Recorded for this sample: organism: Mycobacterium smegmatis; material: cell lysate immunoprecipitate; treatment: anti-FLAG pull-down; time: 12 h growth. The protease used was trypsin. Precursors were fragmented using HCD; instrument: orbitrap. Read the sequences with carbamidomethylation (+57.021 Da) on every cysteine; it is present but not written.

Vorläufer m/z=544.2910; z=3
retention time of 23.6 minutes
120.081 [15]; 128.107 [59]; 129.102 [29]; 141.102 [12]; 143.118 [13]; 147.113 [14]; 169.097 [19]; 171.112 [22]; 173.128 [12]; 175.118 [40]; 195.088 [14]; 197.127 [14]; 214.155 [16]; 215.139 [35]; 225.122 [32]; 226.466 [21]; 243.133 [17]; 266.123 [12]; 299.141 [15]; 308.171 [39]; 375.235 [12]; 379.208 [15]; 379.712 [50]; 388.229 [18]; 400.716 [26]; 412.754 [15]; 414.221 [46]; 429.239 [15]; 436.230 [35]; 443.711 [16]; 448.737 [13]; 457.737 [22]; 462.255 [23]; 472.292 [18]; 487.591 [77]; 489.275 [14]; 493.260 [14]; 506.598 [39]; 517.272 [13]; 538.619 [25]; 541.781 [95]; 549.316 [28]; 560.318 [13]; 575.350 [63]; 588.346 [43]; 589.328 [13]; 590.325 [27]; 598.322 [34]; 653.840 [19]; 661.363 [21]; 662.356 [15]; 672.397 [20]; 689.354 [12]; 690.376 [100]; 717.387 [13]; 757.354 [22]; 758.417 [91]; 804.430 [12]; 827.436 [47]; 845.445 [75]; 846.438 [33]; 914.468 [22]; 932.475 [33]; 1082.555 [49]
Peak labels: 141.102 is internal PA-28; 143.118 is a2; 169.097 is internal PA; 171.112 is b2; 175.118 is y1; 195.088 is internal GH; 266.123 is internal HQ; 308.171 is b3; 375.235 is y3; 379.208 is internal HQI; 414.221 is y7^2; 436.230 is b4; 457.737 is y8^2; 487.591 is y13^3; 493.260 is y9^2; 506.598 is y14^3; 538.619 is precursor-17^3; 541.781 is y10^2; 549.316 is b5; 575.350 is y5; 598.322 is y11^2; 653.840 is y12-17^2; 662.356 is y12^2; 690.376 is y6; 804.430 is b8; 827.436 is y7; 914.468 is y8; 1082.555 is y10
Peptide call: LGHQIPASHDLSSLR (0.99)
Mods: none | Formula: C70H115N23O22 | Bonds covered: 12 of 14 | Measured neutral mass: 1629.851 Da | Residues whose order the peaks leave open: L11-S12, S13-L14